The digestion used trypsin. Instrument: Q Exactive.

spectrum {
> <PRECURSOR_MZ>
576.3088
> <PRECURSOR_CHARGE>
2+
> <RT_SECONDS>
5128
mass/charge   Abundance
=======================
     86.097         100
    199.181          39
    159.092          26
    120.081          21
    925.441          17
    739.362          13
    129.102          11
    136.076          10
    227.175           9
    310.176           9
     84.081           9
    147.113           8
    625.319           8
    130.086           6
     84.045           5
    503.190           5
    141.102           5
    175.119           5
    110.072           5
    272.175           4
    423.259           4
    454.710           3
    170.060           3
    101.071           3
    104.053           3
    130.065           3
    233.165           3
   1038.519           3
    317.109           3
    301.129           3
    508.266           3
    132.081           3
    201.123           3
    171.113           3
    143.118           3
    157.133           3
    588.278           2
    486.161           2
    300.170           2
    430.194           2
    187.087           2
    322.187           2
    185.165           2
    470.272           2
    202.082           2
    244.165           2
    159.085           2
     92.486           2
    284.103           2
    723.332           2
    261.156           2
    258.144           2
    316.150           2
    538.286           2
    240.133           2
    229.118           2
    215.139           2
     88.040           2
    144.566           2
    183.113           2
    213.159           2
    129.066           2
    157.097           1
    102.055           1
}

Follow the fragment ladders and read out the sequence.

At charge 2+, a precursor m/z of 576.3088 gives a neutral mass of 1150.603 Da.

y series (read from the C-terminus; start 19.018, water plus a proton):
y1 147.113: +128.095 = K
y2 310.176: +163.063 = Y
y3 423.259: +113.083 = L/I
y4 538.286: +115.027 = D
y5 625.319: +87.033 = S
y6 739.362: +114.043 = N
y7 925.441: +186.079 = W
y8 1038.519: +113.078 = L/I
Taking the last y ion from MH+ leaves 113.09 = L/I

Record: peptide ILWNSDIYK, matched; mass 1150.602 Da, calculated. Caveat: nothing in these steps tells L from I.

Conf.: 0.99
Peak identities: y1 at 147.113, y2 at 310.176, y3 at 423.259, y4 at 538.286, y5 at 625.319, y6 at 739.362, y7 at 925.441, y8 at 1038.519, b2 at 227.175, y1-18 at 129.102, y1-17 at 130.086, y7-17^2 at 454.710, a2 at 199.181, int. DI-28 at 201.123, int. NS at 202.082, int. DI at 229.118, int. LW-28 at 272.175, int. LW at 300.170, int. WN at 301.129, int. SDI at 316.150, int. NSD at 317.109, int. NSDI at 430.194, int. WNSD at 503.190, imm K-17 at 84.081, imm L/I at 86.097, imm D at 88.040, imm Y at 136.076, imm W at 159.092